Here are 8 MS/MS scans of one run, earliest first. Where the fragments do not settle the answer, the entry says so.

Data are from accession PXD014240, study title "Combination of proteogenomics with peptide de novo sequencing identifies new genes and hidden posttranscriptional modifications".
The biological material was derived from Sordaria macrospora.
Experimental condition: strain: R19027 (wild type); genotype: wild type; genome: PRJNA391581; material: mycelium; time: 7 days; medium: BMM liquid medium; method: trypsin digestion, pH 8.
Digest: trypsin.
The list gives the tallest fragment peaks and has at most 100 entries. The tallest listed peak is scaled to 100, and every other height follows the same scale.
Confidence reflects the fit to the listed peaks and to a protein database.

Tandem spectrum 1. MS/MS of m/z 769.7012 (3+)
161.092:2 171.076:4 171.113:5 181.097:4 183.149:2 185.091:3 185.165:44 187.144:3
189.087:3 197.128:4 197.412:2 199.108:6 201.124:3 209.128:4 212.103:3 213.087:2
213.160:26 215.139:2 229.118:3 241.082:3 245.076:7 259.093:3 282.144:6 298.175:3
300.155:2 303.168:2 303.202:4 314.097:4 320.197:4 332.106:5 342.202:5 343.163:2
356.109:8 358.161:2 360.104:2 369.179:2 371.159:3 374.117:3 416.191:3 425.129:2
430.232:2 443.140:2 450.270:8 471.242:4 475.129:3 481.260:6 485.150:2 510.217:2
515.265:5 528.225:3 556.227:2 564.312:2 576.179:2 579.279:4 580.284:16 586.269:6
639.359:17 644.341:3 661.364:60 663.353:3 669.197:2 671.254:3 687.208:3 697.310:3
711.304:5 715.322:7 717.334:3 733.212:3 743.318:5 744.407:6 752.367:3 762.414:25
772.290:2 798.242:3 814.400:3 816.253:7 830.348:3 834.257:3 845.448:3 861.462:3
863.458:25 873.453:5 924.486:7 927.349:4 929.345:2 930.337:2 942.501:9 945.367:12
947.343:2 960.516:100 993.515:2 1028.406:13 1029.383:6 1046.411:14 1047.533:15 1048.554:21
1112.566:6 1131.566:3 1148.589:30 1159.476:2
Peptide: LVEEDEN(+0.98)DTITSPTTPNFGVK
Posterior probability: 98%
Identified fragments: 161.092: int. TS-CO, 171.076: int. TS-H2O, 171.113: int. PT-CO, 181.097: int. PT-H2O, 185.091: int. SP, 185.165: a2+, 187.144: int. TI-CO, 189.087: int. TS, 197.128: int. TI-H2O, 199.108: int. PT, 201.124: int. VE-CO, 212.103: int. PN, 213.160: b2+, 215.139: int. TI, 229.118: int. VE, 241.082: int. EE-H2O, 245.076: int. ED, 259.093: int. EE, 282.144: int. PTT-H2O, 300.155: int. PTT, 303.202: y3+, 314.097: int. N(+0.98)DT-H2O, 332.106: int. N(+0.98)DT, 342.202: b3+, 356.109: int. EED-H2O, 358.161: int. VEE, 360.104: int. DEN(+0.98), 374.117: int. EED, 416.191: int. PNFG, 450.270: y4+, 471.242: b4+, 475.129: int. DEN(+0.98)D, 515.265: y10-H2O++, 564.312: y5+, 586.269: b5+, 644.341: y6-NH3+, 661.364: y6+, 697.310: b6-H2O+, 715.322: b6+, 744.407: y7-H2O+, 762.414: y7+, 830.348: b7+, 845.448: y8-H2O+, 863.458: y8+, 927.349: b8-H2O+, 942.501: y9-H2O+, 945.367: b8+, 960.516: y9+, 1028.406: b9-H2O+, 1029.383: b9-NH3+, 1046.411: b9+, 1047.533: y10+, 1131.566: y11-NH3+, 1148.589: y11+

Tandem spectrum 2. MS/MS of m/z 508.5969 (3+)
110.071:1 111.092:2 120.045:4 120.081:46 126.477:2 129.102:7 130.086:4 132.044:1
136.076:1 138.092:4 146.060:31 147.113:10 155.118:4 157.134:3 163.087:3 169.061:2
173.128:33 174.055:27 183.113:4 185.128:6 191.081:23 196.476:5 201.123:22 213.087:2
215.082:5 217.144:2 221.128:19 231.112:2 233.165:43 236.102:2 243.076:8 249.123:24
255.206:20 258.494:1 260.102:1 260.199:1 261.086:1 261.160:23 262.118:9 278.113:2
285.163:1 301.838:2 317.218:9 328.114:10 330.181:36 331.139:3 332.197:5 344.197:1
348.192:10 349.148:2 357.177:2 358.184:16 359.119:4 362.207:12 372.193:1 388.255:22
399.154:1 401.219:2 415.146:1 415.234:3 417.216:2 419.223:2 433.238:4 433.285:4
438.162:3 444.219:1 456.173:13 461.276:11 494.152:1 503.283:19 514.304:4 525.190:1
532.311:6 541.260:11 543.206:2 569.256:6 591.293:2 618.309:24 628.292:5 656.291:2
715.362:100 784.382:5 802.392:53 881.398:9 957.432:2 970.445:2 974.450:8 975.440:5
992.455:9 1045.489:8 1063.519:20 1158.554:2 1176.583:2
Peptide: VTFIAW(+3.99)SPDDAGIK
Posterior probability: 90%
Identified fragments: 120.081: F immonium, 129.102: y1-H2O+, 130.086: y1-NH3+, 147.113: y1+, 157.134: int. IA-CO, 173.128: a2+, 183.113: b2-H2O+, 185.128: int. IA, 201.123: b2+, 213.087: int. PD, 221.128: int. TF-CO, 231.112: int. TF-H2O, 233.165: int. FI-CO, 249.123: int. TF, 260.102: int. W(+3.99)S-H2O, 260.199: y2+, 261.160: int. FI, 262.118: int. AW(+3.99), 278.113: int. W(+3.99)S, 317.218: y3+, 328.114: int. PDD, 330.181: b3-H2O+, 331.139: int. AW(+3.99)S-H2O, 332.197: int. FIA, 344.197: int. TFI-H2O, 348.192: b3+, 349.148: int. AW(+3.99)S, 357.177: int. DAGI, 358.184: y7++, 359.119: int. DDAG, 362.207: int. TFI, 388.255: y4+, 399.154: int. PDDA, 415.146: int. SPDD, 456.173: int. PDDAG, 461.276: b4+, 503.283: y5+, 514.304: b5-H2O+, 532.311: b5+, 569.256: int. PDDAGI, 618.309: y6+, 715.362: y7+, 784.382: y8-H2O+, 802.392: y8+, 974.450: y9-H2O+, 975.440: y9-NH3+, 1045.489: y10-H2O+, 1176.583: y11+

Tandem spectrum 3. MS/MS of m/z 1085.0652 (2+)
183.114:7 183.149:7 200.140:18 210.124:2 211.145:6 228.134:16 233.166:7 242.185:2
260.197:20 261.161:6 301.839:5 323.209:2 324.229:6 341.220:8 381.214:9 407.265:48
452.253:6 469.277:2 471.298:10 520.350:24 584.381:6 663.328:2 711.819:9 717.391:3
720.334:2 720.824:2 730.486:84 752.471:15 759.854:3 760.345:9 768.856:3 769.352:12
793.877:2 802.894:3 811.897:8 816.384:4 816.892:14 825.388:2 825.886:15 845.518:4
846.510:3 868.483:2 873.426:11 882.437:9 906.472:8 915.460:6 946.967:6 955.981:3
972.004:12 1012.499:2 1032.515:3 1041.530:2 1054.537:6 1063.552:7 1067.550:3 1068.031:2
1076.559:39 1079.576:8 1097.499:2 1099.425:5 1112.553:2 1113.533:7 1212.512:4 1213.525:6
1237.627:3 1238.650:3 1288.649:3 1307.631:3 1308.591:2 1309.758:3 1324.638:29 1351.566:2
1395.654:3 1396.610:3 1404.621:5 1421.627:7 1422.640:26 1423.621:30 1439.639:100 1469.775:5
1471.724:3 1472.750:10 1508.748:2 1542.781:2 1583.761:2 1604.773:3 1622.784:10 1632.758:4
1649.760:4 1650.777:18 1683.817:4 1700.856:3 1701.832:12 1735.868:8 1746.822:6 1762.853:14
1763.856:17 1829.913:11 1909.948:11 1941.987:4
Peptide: QVLGATQFSGTPDDPIIFLK with a sodium ion in place of a proton (+21.982 Da); the site is not settled
Posterior probability: 90%
Identified fragments: 183.149: int. PI-CO, 200.140: a2+, 210.124: b2-H2O+, 211.145: int. PI, 228.134: b2+, 233.166: int. IF-CO, 242.185: y2-H2O+, 260.197: y2+, 261.161: int. IF, 323.209: b3-H2O+, 324.229: int. PII, 341.220: b3+, 381.214: b4-NH3+, 407.265: y3+, 452.253: b5-NH3+, 469.277: b5+, 471.298: int. PIIF, 520.350: y4+, 584.381: int. PIIFL, 730.486: y6+, 845.518: y7+, 915.460: b9-NH3+, 1076.559: p-NH3++, 1079.576: y9+, 1237.627: y11+, 1307.631: y12-NH3+, 1324.638: b13+, 1421.627: b14-H2O+, 1422.640: b14-NH3+, 1439.639: b14+, 1471.724: y13+, 1632.758: b16-NH3+, 1649.760: b16+, 1683.817: y15-NH3+, 1700.856: y15+, 1762.853: b17+, 1763.856: b17+ iso1, 1909.948: b18+, 1941.987: y18+

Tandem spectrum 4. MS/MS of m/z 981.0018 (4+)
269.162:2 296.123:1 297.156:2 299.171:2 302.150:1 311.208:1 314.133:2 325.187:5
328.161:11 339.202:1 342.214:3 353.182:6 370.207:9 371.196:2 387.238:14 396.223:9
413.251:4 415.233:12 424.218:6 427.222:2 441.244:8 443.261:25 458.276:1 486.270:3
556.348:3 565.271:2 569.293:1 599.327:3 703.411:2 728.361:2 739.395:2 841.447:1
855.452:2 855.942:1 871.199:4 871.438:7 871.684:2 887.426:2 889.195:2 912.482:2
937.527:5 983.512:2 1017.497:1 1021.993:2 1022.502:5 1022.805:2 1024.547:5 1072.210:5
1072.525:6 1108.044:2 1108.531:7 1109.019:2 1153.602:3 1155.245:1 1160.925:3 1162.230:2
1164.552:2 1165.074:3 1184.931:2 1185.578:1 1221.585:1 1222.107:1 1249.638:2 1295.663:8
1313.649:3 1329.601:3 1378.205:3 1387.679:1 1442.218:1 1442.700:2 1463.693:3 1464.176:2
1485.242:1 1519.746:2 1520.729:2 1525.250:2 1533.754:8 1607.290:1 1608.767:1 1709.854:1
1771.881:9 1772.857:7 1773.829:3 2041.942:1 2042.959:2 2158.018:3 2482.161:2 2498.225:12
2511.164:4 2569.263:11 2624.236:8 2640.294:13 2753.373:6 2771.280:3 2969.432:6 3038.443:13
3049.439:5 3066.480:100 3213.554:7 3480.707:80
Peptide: ANALAPGLFPSELAAGLIGN(+0.98)RDPGTESFESPHFIPAQK
Posterior probability: 90%
Identified fragments: 296.123: int. PSE-H2O, 297.156: int. PAQ, 299.171: int. NAL, 314.133: int. PSE, 339.202: int. LAPG, 342.214: a4+, 353.182: b4-NH3+, 370.207: b4+, 413.251: a5+, 415.233: int. PGLF, 424.218: b5-NH3+, 441.244: b5+, 443.261: y4+, 556.348: y5+, 569.293: int. PSELAA, 703.411: y6+, 937.527: y8+, 1021.993: y18++, 1024.547: y9+, 1108.044: y20++, 1153.602: y10+, 1160.925: y33+++, 1164.552: y21++, 1249.638: y23++, 1387.679: y12+, 1485.242: y28++, 1525.250: y29-NH3++, 1533.754: y29++, 1607.290: y30++, 1771.881: y16+, 2042.959: y18+, 2158.018: y19+, 2498.225: y23+, 2569.263: y24+, 2640.294: y25+, 2753.373: y26+, 2969.432: y28+, 3049.439: y29-NH3+, 3066.480: y29+, 3213.554: y30+, 3480.707: y33+

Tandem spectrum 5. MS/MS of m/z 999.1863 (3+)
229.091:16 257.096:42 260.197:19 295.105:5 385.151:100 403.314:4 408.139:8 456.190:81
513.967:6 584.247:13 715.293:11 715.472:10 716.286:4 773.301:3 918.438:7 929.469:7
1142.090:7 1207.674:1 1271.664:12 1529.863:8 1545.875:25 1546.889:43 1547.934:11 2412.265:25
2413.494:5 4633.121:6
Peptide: C(+39.99)IQAQMDEYLSKPLQQNHLIQTILK
Posterior probability: 40%
Identified fragments: 257.096: b2+, 260.197: y2+, 385.151: b3+, 408.139: int. DEY, 456.190: b4+, 584.247: b5+, 715.293: b6+, 715.472: y6+, 2412.265: y20+

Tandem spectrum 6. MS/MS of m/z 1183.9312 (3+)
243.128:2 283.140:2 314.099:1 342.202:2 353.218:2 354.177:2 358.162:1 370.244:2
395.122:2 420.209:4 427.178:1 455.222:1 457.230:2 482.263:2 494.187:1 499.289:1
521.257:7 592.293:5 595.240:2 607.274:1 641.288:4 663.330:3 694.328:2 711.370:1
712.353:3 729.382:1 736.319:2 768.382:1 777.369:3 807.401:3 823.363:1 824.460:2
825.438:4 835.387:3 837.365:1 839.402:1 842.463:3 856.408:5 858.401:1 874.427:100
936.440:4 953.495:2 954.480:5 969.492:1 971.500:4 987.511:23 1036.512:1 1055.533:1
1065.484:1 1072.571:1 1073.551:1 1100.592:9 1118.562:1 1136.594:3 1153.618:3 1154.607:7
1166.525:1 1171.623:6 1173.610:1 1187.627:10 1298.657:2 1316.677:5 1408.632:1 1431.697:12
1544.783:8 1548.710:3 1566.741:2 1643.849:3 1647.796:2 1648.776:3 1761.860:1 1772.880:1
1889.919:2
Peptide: QKIETELETVC(+47.98)KDVLEVLDESLIPNAATGESK
Posterior probability: 45%
Identified fragments: 283.140: int. PNA, 342.202: int. VLE, 353.218: b3-NH3+, 354.177: int. PNAA, 358.162: int. LDE, 370.244: b3+, 395.122: int. C(+47.98)KD, 420.209: y4+, 455.222: int. PNAAT, 457.230: int. DVLE, 482.263: b4-NH3+, 499.289: b4+, 521.257: y5+, 592.293: y6+, 663.330: y7+, 711.370: b6-H2O+, 712.353: b6-NH3+, 729.382: b6+, 777.369: y8+, 825.438: b7-NH3+, 842.463: b7+, 856.408: y9-H2O+, 874.427: y9+, 953.495: b8-H2O+, 954.480: b8-NH3+, 969.492: y10-H2O+, 971.500: b8+, 987.511: y10+, 1055.533: b9-NH3+, 1100.592: y11+, 1153.618: b10-H2O+, 1171.623: b10+, 1187.627: y12+, 1298.657: y13-H2O+, 1316.677: y13+, 1431.697: y14+, 1544.783: y15+, 1548.710: b13-NH3+, 1643.849: y16+, 1772.880: y17+, 1889.919: b16-NH3+

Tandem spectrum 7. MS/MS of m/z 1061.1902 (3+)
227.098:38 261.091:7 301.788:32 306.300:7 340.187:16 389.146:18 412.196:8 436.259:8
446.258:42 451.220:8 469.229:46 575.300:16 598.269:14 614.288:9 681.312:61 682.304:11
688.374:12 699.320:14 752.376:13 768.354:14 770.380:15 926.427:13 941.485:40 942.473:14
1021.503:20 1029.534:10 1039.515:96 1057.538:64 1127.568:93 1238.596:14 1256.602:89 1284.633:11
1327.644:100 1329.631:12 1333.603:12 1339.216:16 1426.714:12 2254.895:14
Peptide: VGPTVC(+57.02)GVSSIPELEETVAEWN(-17.03)GVLEGLEK
Posterior probability: 40%
Identified fragments: 340.187: int. IPE, 436.259: b5-H2O+, 446.258: y4+, 469.229: int. PELE, 575.300: y5+, 598.269: int. PELEE, 614.288: b6+, 688.374: y6+, 699.320: int. PELEET, 752.376: b8-H2O+, 770.380: b8+, 926.427: b10-H2O+, 941.485: y9+, 1029.534: a11+, 1039.515: b11-H2O+, 1057.538: b11+, 1127.568: y10+, 1238.596: y11-H2O+, 1256.602: y11+, 1284.633: y24++, 1327.644: y12+, 1426.714: y13+

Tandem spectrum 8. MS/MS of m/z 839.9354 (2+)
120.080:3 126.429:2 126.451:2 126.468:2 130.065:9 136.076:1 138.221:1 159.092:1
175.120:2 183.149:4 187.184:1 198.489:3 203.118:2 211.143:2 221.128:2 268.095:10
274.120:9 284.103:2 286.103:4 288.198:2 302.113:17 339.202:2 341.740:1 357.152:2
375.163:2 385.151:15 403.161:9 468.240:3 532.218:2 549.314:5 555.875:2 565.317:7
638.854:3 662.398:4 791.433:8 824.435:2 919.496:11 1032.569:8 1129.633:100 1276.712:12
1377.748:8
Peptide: DWTFPLQEIAW(+3.99)LR
Posterior probability: 85%
Identified fragments: 120.080: F immonium, 159.092: W immonium, 175.120: y1+, 183.149: int. PL-CO, 211.143: int. PL, 274.120: a2+, 284.103: b2-H2O+, 288.198: y2+, 302.113: b2+, 339.202: int. PLQ, 375.163: a3+, 385.151: b3-H2O+, 403.161: b3+, 532.218: b4-H2O+, 549.314: y4+, 565.317: y9++, 638.854: y10++, 662.398: y5+, 791.433: y6+, 919.496: y7+, 1032.569: y8+, 1129.633: y9+, 1276.712: y10+, 1377.748: y11+